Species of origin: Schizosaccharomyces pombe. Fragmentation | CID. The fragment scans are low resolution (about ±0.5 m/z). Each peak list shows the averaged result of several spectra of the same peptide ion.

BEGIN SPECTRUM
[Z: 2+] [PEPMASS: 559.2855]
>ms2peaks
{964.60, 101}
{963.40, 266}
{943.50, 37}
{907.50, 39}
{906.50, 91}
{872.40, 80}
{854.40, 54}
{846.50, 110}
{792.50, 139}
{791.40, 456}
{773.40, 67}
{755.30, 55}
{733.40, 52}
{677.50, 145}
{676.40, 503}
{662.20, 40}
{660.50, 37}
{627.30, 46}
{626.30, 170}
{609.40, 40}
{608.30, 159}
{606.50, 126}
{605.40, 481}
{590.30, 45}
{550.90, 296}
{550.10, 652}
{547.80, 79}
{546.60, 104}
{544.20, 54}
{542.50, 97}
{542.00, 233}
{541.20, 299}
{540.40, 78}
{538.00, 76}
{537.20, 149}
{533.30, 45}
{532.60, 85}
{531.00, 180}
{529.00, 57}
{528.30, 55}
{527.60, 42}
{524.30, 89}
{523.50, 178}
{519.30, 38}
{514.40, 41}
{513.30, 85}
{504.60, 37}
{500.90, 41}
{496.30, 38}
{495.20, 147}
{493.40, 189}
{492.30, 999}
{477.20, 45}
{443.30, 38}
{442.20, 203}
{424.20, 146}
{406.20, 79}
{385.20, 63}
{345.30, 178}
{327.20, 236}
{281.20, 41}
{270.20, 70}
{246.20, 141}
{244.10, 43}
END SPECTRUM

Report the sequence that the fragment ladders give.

The neutral mass of the precursor (m/z 559.2855, 2+) is 1116.556 Da.

Starting from water plus a proton (19.018), the y series reads from the C-terminus:
y2 246.20: +227.18 = maybe A + R, or K/Q + V, or L/I + N; order not shown
y3 345.30: +99.10 = V
y4 492.30: +147.00 = F
y5 605.40: +113.10 = L/I
y6 676.40: +71.00 = A
y7 791.40: +115.00 = D
y8 906.50: +115.10 = D
y9 963.40: +56.90 = G
Spacing between the final y ion and MH+: 154.16 = maybe G + P; order not shown

Take a proton (1.007) as the start and read the b series from the N-terminus:
b? 327.20: +326.19 = a gap consistent with Y + Y
b? 442.20: +115.00 = D
b? 513.30: +71.10 = A
b? 626.30: +113.00 = L/I
b? 773.40: +147.10 = F
b? 872.40: +99.00 = V
b? 943.50: +71.10 = A
Last b ion to MH+ minus water: 156.05 = R

Combined: <154.16>GDDALFVAR. These steps give only the mass of each gap. Leu and Ile weigh the same, so both are written L.

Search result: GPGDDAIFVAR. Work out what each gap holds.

- GP: calculated 154.074, observed 154.16
Total: 1116.556 Da calculated, 1116.556 Da from the precursor.

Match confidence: 0.99
Peak assignments:
- 246.20: y2
- 345.30: y3
- 492.30: y4
- 605.40: y5
- 676.40: y6
- 791.40: y7
- 906.50: y8
- 963.40: y9
- 531.00: y10 2+
- 327.20: b4
- 442.20: b5
- 513.30: b6
- 626.30: b7
- 773.40: b8
- 872.40: b9
- 943.50: b10
- 424.20: b5-H2O
- 495.20: b6-H2O
- 608.30: b7-H2O
- 755.30: b8-H2O
- 854.40: b9-H2O
- 550.10: precursor-H2O 2+
- 443.30: b5 iso1
- 493.40: y4 iso1
- 496.30: b6-H2O iso1
- 606.50: y5 iso1
- 609.40: b7-H2O iso1
- 627.30: b7 iso1
- 677.50: y6 iso1
- 792.50: y7 iso1
- 907.50: y8 iso1
- 964.60: y9 iso1